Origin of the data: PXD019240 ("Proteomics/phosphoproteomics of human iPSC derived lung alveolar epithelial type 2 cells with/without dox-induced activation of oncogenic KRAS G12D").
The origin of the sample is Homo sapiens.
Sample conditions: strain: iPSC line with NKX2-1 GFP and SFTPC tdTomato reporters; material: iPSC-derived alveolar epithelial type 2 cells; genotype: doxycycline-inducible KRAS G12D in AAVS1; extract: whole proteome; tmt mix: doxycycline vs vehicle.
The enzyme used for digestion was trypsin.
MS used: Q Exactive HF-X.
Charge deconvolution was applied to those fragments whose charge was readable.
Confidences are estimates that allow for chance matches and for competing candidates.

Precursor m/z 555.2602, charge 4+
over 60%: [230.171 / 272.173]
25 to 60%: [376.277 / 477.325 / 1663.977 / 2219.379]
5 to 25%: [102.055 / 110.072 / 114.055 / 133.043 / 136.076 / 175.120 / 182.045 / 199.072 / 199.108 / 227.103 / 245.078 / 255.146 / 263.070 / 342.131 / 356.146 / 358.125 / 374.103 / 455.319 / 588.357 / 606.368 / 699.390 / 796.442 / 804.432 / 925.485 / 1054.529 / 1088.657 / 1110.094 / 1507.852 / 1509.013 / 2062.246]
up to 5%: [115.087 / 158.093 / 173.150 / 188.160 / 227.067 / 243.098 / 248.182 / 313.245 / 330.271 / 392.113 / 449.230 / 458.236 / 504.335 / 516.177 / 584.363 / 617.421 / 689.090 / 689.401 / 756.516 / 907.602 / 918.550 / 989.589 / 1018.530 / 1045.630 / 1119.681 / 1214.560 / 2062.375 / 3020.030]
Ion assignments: y1 at 175.12, y2 at 272.17, b2 at 455.32, b3 at 584.36, b4 at 699.39, b5 at 796.44, b6 at 925.49, b7 at 1054.53, b8 at 1214.56, y1-NH3 at 158.09, y2-NH3 at 255.15, a1 at 330.27, internal PED at 342.13, internal PEE at 356.15, internal PEEC[Carbamidomethyl] at 516.18, immonium E at 102.06, immonium C(cam) at 133.04, immonium Y at 136.08, intact tag at 230.17
Best match: K[TMT6plex]PEDPEEC[Carbamidomethyl]PEEVYDPR (95%)
Mods: a TMT 6/10/11-plex tag on K1 and carbamidomethylation on C8
Chemical formula: C92[13C]4H145N22[15N]O35S
Theoretical neutral mass: 2217.0099 Da
Mass error: +0.8 ppm
Share of listed intensity explained: 45%
Bond coverage: 9 of 15
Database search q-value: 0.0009
Protein match: PSME3-interacting protein (PSME3IP1, Q9GZU8)
Location: 37-52
Observed mass: 2217.012 Da